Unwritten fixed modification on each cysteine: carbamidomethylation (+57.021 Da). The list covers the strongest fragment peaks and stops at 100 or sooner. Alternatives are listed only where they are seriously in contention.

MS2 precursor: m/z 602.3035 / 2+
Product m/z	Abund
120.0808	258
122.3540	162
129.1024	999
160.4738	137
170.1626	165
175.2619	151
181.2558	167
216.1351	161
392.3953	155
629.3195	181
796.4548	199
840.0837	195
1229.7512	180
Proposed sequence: unknown
Observed mass: 1202.592 Da

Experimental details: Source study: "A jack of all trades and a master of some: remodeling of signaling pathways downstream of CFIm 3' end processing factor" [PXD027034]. The sample comes from Homo sapiens. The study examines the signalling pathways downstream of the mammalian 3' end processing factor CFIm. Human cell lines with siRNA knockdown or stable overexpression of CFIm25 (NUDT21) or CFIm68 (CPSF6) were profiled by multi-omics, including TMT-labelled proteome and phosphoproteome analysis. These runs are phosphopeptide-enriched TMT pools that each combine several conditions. The sample: material: cultured cells (cell line). Instrument of acquisition: Q Exactive HF.